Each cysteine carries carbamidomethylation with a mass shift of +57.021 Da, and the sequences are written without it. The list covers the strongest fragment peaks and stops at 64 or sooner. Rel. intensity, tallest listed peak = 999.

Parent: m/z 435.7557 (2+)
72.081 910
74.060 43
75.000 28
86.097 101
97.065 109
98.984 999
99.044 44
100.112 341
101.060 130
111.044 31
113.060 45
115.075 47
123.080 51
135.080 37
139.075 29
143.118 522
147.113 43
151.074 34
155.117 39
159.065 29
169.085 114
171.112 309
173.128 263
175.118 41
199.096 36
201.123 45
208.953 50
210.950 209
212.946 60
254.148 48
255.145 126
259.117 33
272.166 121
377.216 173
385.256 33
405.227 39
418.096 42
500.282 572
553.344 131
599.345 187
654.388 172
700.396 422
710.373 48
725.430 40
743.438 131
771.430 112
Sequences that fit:
1) GLVTDIPR - 80%
2) GLTVDIPR - 20%
The peaks leave doubt about the order of one residue pair.
Annotation for the first candidate: immonium V (72.081), immonium T (74.060), immonium L/I (86.097), a2 (143.118), b2 (171.112), int VT-CO (173.128), y1 (175.118), int VT (201.123), y2-NH3 (255.145), y3 (385.256), y4 (500.282), y6 (700.396)

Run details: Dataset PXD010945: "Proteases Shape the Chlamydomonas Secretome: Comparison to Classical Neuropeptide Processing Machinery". The sample is from Chlamydomonas reinhardtii. The protease here was trypsin. Instrument used: Orbitrap Fusion.